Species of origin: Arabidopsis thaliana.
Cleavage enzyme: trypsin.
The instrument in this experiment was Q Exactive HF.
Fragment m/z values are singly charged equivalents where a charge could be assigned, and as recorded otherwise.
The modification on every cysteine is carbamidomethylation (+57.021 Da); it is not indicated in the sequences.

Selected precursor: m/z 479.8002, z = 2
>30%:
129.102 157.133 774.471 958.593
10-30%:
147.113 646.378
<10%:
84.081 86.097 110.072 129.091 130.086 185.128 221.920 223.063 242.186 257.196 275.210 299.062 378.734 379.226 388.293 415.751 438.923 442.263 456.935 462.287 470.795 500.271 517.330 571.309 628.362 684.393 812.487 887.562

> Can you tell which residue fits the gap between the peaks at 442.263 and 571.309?
The gap equals 129.046 and corresponds to glutamate (E), which has a residue mass of 129.043.

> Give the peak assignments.
m/z 84.081: K-NH3 immonium
m/z 86.097: L/I immonium
m/z 129.102: y_1-H2O
m/z 130.086: y_1-NH3
m/z 147.113: y_1
m/z 157.133: a_2
m/z 185.128: b_2
m/z 242.186: internal-IK
m/z 257.196: y_2-H2O
m/z 275.210: y_2
m/z 378.734: y_6-H2O 2+
m/z 379.226: y_6-NH3 2+
m/z 388.293: y_3
m/z 442.263: b_4
m/z 470.795: parent-H2O 2+
m/z 500.271: internal-IKEE
m/z 517.330: y_4
m/z 571.309: b_5
m/z 628.362: y_5-H2O
m/z 646.378: y_5
m/z 684.393: b_6
m/z 774.471: y_6
m/z 812.487: b_7
m/z 887.562: y_7
m/z 958.593: parent

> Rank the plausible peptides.
#1 AIKEEIKK | firm